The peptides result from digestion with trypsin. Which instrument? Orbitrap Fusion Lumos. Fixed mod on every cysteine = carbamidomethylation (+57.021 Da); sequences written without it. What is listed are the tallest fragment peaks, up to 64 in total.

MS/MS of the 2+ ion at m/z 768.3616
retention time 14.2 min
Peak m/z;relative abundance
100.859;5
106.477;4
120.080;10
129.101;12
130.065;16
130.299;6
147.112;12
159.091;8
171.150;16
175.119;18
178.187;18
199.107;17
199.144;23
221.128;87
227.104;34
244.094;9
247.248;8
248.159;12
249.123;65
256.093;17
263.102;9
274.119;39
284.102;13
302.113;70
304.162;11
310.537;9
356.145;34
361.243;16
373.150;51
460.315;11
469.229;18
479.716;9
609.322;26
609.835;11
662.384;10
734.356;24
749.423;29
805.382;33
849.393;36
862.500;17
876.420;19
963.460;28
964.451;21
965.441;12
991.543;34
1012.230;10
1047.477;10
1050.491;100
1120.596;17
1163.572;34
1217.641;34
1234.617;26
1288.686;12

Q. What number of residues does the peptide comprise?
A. Its length is 14 residues.

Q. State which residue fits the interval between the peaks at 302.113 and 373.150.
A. Here the gap is 71.037, a match for alanine (A) with its residue mass of 71.037.

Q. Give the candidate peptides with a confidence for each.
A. {"DWALSSAAAVMEER": "99%"}

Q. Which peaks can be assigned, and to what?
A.
159.091,imm(W)
175.119,y1
274.119,a2
284.102,b2-H2O
302.113,b2
304.162,y2
373.150,b3
734.356,y6
805.382,y7
876.420,y8
963.460,y9
1050.491,y10
1163.572,y11
1234.617,y12